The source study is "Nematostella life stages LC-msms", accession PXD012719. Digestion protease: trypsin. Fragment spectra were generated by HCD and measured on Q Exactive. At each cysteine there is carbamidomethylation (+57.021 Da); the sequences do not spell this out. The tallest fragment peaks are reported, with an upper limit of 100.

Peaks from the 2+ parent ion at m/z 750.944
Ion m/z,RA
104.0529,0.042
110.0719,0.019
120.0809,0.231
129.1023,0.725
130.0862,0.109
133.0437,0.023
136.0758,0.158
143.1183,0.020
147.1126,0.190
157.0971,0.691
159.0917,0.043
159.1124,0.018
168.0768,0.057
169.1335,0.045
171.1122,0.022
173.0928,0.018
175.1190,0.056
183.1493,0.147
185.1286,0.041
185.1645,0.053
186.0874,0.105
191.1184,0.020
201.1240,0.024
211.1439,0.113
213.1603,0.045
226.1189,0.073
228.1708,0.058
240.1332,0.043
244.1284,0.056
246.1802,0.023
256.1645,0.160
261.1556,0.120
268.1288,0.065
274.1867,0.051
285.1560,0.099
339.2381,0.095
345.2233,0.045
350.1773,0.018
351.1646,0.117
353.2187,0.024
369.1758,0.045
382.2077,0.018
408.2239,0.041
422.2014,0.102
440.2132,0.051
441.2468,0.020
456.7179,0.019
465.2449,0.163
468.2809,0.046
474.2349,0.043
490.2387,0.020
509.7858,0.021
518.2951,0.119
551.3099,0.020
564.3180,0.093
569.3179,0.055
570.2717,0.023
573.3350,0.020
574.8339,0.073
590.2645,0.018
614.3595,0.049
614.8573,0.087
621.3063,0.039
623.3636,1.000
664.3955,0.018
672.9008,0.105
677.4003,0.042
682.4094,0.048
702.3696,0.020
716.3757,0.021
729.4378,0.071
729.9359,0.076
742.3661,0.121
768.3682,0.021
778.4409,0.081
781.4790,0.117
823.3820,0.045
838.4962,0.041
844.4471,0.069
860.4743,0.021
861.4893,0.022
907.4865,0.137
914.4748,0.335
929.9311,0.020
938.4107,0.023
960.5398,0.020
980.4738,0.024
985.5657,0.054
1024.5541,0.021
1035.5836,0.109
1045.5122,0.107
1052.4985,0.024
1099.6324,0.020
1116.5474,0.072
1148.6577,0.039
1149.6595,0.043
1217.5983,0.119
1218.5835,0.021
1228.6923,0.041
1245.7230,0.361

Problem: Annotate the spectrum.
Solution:
120.0809  immonium F
129.1023  a1
130.0862  y1-NH3
147.1126  y1
157.0971  b1
183.1493  internal PL-CO
185.1645  internal IV-CO
211.1439  internal PL
213.1603  internal IV
228.1708  a2
244.1284  y2-NH3
256.1645  b2
261.1556  y2
339.2381  internal PLK
353.2187  b3
408.2239  y3
465.2449  y4
468.2809  internal PLKE
509.7858  y9-NH3++
518.2951  y9++
564.3180  y5
574.8339  y10++
614.3595  y11-H2O++
614.8573  y11-NH3++
623.3636  y11++
672.9008  y12++
677.4003  y6
682.4094  internal PLKETI
778.4409  y7
907.4865  y8
1035.5836  y9
1148.6577  y10
1149.6595  y10 isotope
1228.6923  y11-NH3
1245.7230  y11

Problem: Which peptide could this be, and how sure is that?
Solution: (carb)-LVPLKETIVGFNK (confidence 0.90)

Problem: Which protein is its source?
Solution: ATP synthase subunit beta (NEMVEDRAFT_v1g230667, A7SPP0), residues 369 to 381.

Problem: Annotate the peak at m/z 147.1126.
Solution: m/z 147.1126 is assigned as y1, that is, the last residue (K), charge 1+.

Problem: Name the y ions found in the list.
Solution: y1, y2, y3, y4, y5, y6, y7, y8, y9, y10, y11 and y12.

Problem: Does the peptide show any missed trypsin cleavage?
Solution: 1: after K5.